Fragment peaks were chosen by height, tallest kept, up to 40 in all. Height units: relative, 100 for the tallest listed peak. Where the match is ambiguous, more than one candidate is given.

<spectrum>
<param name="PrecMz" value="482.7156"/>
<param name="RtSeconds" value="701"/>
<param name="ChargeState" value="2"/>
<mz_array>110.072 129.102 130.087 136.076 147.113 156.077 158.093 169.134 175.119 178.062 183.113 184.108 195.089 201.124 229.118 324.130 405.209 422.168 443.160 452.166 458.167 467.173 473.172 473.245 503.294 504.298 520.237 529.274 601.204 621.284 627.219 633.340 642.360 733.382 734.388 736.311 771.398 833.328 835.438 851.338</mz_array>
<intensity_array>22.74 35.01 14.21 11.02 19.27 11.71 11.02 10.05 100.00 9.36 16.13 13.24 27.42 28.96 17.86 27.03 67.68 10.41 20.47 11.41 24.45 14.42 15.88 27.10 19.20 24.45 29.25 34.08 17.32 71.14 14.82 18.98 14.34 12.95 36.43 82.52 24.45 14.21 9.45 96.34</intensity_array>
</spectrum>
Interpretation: IDDTDTER
Confidence: very high, 99%
PTMs: none; Molecular formula: C37H61N11O19; Theoretical neutral mass: 963.4145 Da; Mass error: +2.2 ppm; Share of listed intensity explained: 48%; Bonds covered: 6 of 7; Order not shown by the fragments: T6-E7
Peaks accounted for: y(1)+ at 175.119 | y(3)+ at 405.209 | y(4)+ at 520.237 | y(5)+ at 621.284 | y(6)+ at 736.311 | y(7)+ at 851.338 | b(2)+ at 229.118 | y(1)-NH3+ at 158.093 | y(7)-H2O+ at 833.328 | a(2)+ at 201.124
Another precursor seems to contribute: GHEIPEAGR/2 at m/z 483.24, with b(2)+ at 195.089 | b(3)+ at 324.130 | y(5)+ at 529.274 | y(6)+ at 642.360 | y(7)+ at 771.398

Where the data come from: Species: Moorella thermoacetica ATCC 39073. Conditions of this sample: strain: ATCC 39073. Protease for the digest: trypsin. Setup: Orbitrap Fusion Lumos, HCD.